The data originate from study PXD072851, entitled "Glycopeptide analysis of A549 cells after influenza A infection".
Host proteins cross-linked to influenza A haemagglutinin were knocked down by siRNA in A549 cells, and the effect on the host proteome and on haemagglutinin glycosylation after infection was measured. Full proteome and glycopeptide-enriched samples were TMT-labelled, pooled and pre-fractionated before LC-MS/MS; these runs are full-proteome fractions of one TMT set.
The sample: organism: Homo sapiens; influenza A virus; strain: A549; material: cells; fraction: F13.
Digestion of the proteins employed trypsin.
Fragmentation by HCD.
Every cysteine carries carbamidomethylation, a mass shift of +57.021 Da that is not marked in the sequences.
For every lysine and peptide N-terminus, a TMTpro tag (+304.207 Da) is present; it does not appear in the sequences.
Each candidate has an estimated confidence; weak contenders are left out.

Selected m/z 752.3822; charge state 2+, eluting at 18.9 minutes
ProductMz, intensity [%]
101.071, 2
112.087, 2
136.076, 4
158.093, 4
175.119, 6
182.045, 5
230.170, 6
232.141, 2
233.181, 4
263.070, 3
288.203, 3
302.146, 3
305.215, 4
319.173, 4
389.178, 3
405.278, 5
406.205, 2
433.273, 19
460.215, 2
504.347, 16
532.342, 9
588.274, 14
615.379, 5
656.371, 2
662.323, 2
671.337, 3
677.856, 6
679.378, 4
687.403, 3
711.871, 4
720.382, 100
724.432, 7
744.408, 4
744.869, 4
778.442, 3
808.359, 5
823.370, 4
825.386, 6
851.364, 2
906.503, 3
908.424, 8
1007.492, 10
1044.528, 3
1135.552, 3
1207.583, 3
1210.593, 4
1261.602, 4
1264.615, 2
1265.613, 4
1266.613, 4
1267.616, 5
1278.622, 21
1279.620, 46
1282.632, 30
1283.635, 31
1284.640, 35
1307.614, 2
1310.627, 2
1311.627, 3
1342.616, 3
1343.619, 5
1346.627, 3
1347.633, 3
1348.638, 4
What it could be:
  QVM(ox)YQQSSGR: 99%
Calculated monoisotopic mass: 1502.7472 Da
Precursor error: +1.7 ppm
Intensity explained: 45%
Bonds covered: 8 of 9
Taxon: Homo sapiens
Order taken from the database: none
Interpreted peaks: 175.119 y1 | 232.141 y2 | 319.173 y3 | 406.205 y4 | 662.323 y6 | 825.386 y7 | 433.273 b1 | 532.342 b2 | 679.378 b3 | 158.093 y1-NH3 | 302.146 y3-NH3 | 389.178 y4-NH3 | 808.359 y7-NH3 | 908.424 y8-CH4SO | 1007.492 y9-CH4SO | 615.379 b3-CH4SO | 778.442 b4-CH4SO | 906.503 b5-CH4SO | 1311.627 b9-H2O | 405.278 a1 | 504.347 a2 | 720.382 precursor-CH4SO^2+ | 101.071 imm(Q) | 112.087 imm(R-NH3) | 136.076 imm(Y) | 305.215 cleaved tag